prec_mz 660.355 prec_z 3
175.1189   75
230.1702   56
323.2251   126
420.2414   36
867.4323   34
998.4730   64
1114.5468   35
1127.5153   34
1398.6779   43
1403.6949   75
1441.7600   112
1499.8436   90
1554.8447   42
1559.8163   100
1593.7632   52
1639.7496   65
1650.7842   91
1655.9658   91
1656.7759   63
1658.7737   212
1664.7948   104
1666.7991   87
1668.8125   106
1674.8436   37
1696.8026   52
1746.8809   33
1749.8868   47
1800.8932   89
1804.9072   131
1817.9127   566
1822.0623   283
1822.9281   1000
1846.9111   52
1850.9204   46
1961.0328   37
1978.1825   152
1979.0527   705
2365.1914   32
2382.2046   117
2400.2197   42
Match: [TMTpro]-DK[TMTpro]EMNSQIYSR - fairly high
Modified residues: a TMTpro tag on the N-terminus and a TMTpro tag on K2
Molecular formula: C72[13C]14H141N19[15N]4O27S
Monoisotopic mass: 1978.0439 Da
Explained intensity: 23%
Cleavages seen: 7 of 10
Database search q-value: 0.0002
Labelled peaks: 1979.05 -> p | 1441.76 -> b7 | 1559.82 -> y10 | 175.12 -> y1 | 998.47 -> y8 | 1554.84 -> b8 | 420.24 -> b1 | 867.43 -> y7 | 1127.52 -> y9

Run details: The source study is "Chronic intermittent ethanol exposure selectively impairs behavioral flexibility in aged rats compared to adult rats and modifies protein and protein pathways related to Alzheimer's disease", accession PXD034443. The sample was prepared from Rattus norvegicus. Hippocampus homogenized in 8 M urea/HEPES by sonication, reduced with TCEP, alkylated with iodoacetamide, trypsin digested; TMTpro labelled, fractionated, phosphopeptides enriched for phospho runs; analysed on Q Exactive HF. Digestion protease: trypsin. Instrument of acquisition: Q Exactive HF.